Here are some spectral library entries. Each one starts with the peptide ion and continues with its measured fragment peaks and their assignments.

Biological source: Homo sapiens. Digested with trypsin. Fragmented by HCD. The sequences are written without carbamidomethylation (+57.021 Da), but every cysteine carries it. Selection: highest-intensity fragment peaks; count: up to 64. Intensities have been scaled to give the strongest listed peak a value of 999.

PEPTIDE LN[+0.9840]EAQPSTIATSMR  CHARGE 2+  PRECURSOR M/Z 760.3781
101.071 38 immonium Q
102.055 95 immonium E
120.081 36
129.102 93
130.086 44
136.076 62
147.112 156
175.118 69 y1
185.092 45 int PS
185.128 38 int IA
195.076 34
199.070 35
200.102 75 int AQ
201.123 63 a2
203.102 40
213.087 70
215.139 40 int TI
217.081 33 int N[+0.9840]E-CO
228.134 36
229.117 67 b2
231.095 50
242.149 48
245.077 120 int N[+0.9840]E
258.145 67
275.169 58
316.113 143 int N[+0.9840]EA
330.165 46 a3
342.129 35
358.160 119 b3
383.190 41
388.255 95
429.199 41 b4
444.171 117 int N[+0.9840]EAQ
446.222 70
469.189 56
482.251 43 y9²⁺
494.232 48 y4
512.233 36
516.189 43
537.272 39 y10-H2O²⁺
540.232 66 b5-NH3
557.254 129 b5
565.274 81 y5
601.365 32
675.789 113
678.352 33 y6
679.364 32
702.416 97
715.402 49
742.350 34
743.365 48
751.340 33
751.857 50 parent-NH3²⁺
815.495 46
860.454 31
875.408 35
930.528 56
931.515 43
945.459 31
963.490 999 y9
1045.545 31
1091.553 118 y10
1160.578 77
1162.584 116 y11
Conf.: 0.99

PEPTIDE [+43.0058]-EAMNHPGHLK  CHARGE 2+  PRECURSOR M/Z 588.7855
201.087 37
242.186 27 y2-H2O
244.093 331 b2
244.165 37
252.110 34 int NH
260.196 134 y2
272.172 178
292.140 96 int HPG
317.127 32 int AMN
328.674 39
339.708 26
347.137 27 a3
384.691 30
397.255 103 y3
401.720 40 y7²⁺
405.224 119 int PGHL
414.682 34
426.202 57
429.188 35
434.681 26
445.192 42
450.672 32 b8-NH3²⁺
454.274 53 y4
456.235 166
459.184 79 b8²⁺
467.240 133 y8²⁺
494.242 26 y9-NH3²⁺
494.731 43
502.756 235 y9²⁺
533.320 44
537.225 30
551.331 999 y5
555.578 51
556.298 153
558.275 323
560.343 30
565.217 52
567.279 305
571.756 37
579.781 43 parent-H2O²⁺
580.271 214 parent-NH3²⁺
581.211 49
583.226 47
598.243 93 a5
609.209 45 b5-NH3
622.369 28
626.235 132 b5
641.271 96
670.375 52
680.493 29
688.380 102 y6
784.407 34
785.405 51 y7-NH3
799.578 30
802.430 272 y7
857.338 36
874.355 31
875.360 34
917.366 170 b8
933.456 199 y8
987.463 91
1004.521 106 y9
1030.447 101 b9
1057.715 32
Conf.: 0.99

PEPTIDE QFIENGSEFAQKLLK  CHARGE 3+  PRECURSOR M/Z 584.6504
110.072 149
120.081 999 immonium F
129.102 521 y1-H2O
130.086 326 y1-NH3
136.076 476
147.047 181
147.113 585 y1
175.119 210
199.071 144
199.181 71 int LL-CO
215.139 155 int IE-CO
226.082 144
227.176 84 int LL
230.129 162
231.113 489
243.133 173 int IE
248.139 330 a2
253.094 184
258.123 156 b2-H2O
259.107 146 b2-NH3
260.197 305 y2
276.134 173 b2
284.010 81
344.198 138
371.204 80 b3-H2O
372.194 160 b3-NH3
373.280 228 y3
416.157 207
424.274 364 y7²⁺
500.250 210 b4-H2O
501.377 206 y4
529.241 139
556.357 81
560.822 377 y10²⁺
567.308 202
573.306 144
575.355 206
578.646 843 parent-H2O³⁺
609.335 80 y11-NH3²⁺
612.410 75 y5-NH3
617.843 552 y11²⁺
623.313 130
629.432 210 y5
664.850 129
671.311 80 b6-H2O
673.357 395 y12-H2O²⁺
673.858 537 y12-NH3²⁺
682.365 736 y12²⁺
700.474 549 y6
701.464 220
723.294 138
729.356 76
738.365 163 b13-NH3²⁺
738.907 387 y13²⁺
740.338 144
758.350 168 b7-H2O
847.543 550 y7
887.392 375 b8-H2O
976.576 208 y8
1063.614 75 y9
1105.533 75
1120.636 159 y10
1217.627 70
1233.559 131 b11-H2O
Conf.: 0.99

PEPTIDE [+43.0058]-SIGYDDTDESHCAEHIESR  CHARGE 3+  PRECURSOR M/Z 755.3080
193.097 51 int GY-CO
201.123 69
216.133 22 a2
221.091 20 int GY
226.118 184 b2-H2O
244.128 80 b2
258.144 54
262.150 110 y2
301.150 231 b3
336.118 19 int GYD
391.193 69 y3
449.202 20 int IGYD
504.277 46 y4
569.756 48 y9²⁺
600.908 20
613.270 52 y10²⁺
628.589 18
628.840 22
639.851 17
640.101 32
640.351 21
641.335 93 y5
655.259 55 y16³⁺
660.337 26
668.785 15 y11-H2O²⁺
669.291 19 y11-H2O²⁺ isotope
674.266 73 y17³⁺
677.791 72 y11²⁺
711.962 76 y18³⁺
722.827 64
734.388 15
735.302 86 y12²⁺
736.315 23
737.338 15
741.353 26
745.846 21
746.331 20
749.629 16 parent-NH3³⁺
770.373 37 y6
785.829 175 y13²⁺
834.338 23 y14-H2O²⁺
841.413 59 y7
843.341 217 y14²⁺
891.852 42 y15-H2O²⁺
892.348 56 y15-H2O²⁺ isotope
900.855 552 y15²⁺
973.385 25 y16-H2O²⁺
982.386 274 y16²⁺
993.376 23
1001.446 96 y8
1001.891 91 b17²⁺
1002.398 122 b17²⁺ isotope
1010.726 15
1010.899 999 y17²⁺
1020.341 15
1067.438 51 y18²⁺
1138.503 56 y9
1180.372 15
1225.534 54 y10
1351.596 15
1354.572 24 y11
1380.461 24
1630.620 14
1759.658 18
Conf.: 0.99

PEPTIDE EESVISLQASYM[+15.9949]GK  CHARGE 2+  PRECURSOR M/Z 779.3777
103.238 171
105.675 157
120.208 146
121.703 144
126.182 169
159.112 240
220.360 135
231.097 401 a2
241.505 161
243.134 150
259.093 590 b2
289.031 176
307.730 154
316.051 146
328.113 732 b3-H2O
346.123 717 b3
351.173 187 y3
398.767 144
399.190 419
408.522 156
427.184 576 b4-H2O
445.192 256 b4
445.817 158
601.262 187 y5
672.301 519 y6
708.745 164
783.337 184 y7-NH3
792.441 244
800.368 528 y7
913.462 172 y8
936.484 527 y9-CH4SO
1000.477 999 y9
1003.020 181
1020.509 180
1025.910 192
1049.584 373
1113.550 756 y10
1114.579 402
1212.665 190
1279.912 180
1415.580 227
1512.328 205
1547.367 177
Conf.: 0.99